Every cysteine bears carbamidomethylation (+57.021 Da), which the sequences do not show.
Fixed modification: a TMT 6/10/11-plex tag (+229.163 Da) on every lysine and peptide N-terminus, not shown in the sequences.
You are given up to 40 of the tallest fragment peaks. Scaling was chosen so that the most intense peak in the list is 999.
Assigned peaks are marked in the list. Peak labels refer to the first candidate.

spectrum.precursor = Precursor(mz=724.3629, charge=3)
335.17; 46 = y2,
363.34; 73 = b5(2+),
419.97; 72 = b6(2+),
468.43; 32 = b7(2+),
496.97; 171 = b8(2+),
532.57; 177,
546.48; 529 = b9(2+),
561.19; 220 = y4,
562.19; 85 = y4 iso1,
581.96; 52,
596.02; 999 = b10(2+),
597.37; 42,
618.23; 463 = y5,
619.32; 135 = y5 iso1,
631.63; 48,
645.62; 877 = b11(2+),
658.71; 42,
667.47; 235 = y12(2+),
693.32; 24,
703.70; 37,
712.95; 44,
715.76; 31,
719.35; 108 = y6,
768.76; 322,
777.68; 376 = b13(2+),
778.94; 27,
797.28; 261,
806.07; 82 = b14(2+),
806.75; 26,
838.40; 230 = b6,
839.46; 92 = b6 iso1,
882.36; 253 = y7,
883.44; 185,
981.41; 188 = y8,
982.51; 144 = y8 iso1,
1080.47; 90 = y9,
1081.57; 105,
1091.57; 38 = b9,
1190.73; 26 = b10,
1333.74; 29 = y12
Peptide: AGHDDLPGVVVYTGPECR [0.99]
Modified residues: only the fixed ones; Calculated mass: 2170.0680 Da; Precursor mass error: -0.5 ppm; Share of listed intensity explained: 80%; Backbone bonds with an ion: 11 of 17; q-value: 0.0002; Observed mass: 2170.067 Da

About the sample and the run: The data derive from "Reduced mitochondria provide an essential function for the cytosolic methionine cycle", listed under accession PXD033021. The sample derives from Paratrimastix pyriformis. Recorded for this sample: material: cells; tmt channels: differential centrifugation subcellular fractions (LOPIT). Digestion protease: trypsin. Run on Orbitrap Fusion, fragmented with CID. Fragments were measured at unit resolution, so match them within 0.5 m/z.